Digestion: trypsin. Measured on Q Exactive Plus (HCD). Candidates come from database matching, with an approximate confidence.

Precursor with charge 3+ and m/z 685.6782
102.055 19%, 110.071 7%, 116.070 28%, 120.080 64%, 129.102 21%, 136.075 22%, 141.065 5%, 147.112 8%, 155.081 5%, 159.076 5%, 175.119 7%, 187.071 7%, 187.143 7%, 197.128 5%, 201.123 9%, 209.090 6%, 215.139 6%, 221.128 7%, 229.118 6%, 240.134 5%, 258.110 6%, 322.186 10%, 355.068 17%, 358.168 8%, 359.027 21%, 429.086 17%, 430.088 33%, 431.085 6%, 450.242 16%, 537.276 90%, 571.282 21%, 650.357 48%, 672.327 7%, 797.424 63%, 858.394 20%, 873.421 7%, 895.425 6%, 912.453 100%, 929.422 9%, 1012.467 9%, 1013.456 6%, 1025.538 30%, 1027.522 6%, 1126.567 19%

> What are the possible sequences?
NKDGGVTGEATLDFISQFR
Confidence: almost certain

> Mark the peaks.
Imm-E (102.06), Imm-F (120.08), int TG-H2O (141.07), int TG (159.08), y1 (175.12), int GE (187.07), int TL-CO (187.14), int TL-H2O (197.13), int VT (201.12), int TL (215.14), int LD (229.12), y2 (322.19), b3 (358.17), y3 (450.24), y4 (537.28), b6 (571.28), y5 (650.36), b7 (672.33), y6 (797.42), b9 (858.39), y7-NH3 (895.43), y7 (912.45), b10 (929.42), b11-H2O (1012.47), b11-NH3 (1013.46), y8 (1025.54), y9 (1126.57)

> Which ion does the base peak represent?
You are looking at y7 at m/z 912.453, which corresponds to the last 7 residues (DFISQFR), charge 1+.

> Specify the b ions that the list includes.
b3, b6, b7, b9 and b10.

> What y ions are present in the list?
y1, y2, y3, y4, y5, y6, y7, y8 and y9.

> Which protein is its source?
Transcriptional regulator, DeoR family (VC_A0940, Q9KL10), residues 147 to 165.